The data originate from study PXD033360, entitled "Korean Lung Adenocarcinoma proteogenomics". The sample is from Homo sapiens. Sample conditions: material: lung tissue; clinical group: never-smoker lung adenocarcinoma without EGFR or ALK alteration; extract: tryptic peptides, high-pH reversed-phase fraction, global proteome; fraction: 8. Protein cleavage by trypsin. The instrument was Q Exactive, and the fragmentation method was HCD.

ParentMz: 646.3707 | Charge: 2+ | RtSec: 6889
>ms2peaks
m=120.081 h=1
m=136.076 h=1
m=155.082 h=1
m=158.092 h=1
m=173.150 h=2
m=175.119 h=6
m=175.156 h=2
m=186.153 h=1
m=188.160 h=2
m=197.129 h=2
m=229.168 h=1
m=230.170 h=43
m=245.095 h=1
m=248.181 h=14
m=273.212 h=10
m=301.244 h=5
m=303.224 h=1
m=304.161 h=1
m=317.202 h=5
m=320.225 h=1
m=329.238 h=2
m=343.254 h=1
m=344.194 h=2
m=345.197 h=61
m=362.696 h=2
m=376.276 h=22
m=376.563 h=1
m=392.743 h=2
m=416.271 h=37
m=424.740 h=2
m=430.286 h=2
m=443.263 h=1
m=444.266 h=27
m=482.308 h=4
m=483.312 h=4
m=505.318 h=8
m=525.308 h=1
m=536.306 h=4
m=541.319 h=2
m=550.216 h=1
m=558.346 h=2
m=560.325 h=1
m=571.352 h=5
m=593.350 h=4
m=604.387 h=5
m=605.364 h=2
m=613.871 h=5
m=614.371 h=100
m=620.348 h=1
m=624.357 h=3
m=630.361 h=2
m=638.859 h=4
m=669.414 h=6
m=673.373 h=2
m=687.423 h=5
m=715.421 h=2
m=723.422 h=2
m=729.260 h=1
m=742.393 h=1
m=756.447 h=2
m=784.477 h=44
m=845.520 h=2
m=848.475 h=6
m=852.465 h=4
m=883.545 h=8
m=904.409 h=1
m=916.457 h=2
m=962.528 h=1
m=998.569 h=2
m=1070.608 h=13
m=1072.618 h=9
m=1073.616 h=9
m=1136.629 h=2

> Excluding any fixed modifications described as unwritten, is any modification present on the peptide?
Yes. Modification entry: a TMT 6/10/11-plex tag on the N-terminus, oxidation on M4 and a TMT 6/10/11-plex tag on K7.

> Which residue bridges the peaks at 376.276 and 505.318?
It works out to 129.042, which fits glutamate (E) (residue mass 129.043).

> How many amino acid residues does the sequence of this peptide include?
7 residues in total.

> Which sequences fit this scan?
[TMT6plex]-DVPM[Oxidation]VEK[TMT6plex] 98%

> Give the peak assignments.
p-CH4SO^2+: 614.371
b1: 345.197
y5-CH4SO: 784.477
cleaved tag: 230.170
a2: 416.271
b2: 444.266
y1: 376.276
y6-CH4SO: 883.545
y2: 505.318
y5: 848.475
y4-CH4SO: 687.423
a1: 317.202
y3: 604.387
b6-CH4SO: 852.465
b4-CH4SO: 624.357
y5-CH4SO^2+: 392.743
b3: 541.319
b5-CH4SO: 723.422
b6: 916.457
y5^2+: 424.740

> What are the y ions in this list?
y1, y2, y3 and y5.

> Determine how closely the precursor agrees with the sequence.
The error is +0.7 ppm relative to the theoretical m/z of 646.3702.

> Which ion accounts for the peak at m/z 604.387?
m/z 604.387, ion y3, the last 3 residues (VEK), charge 1+.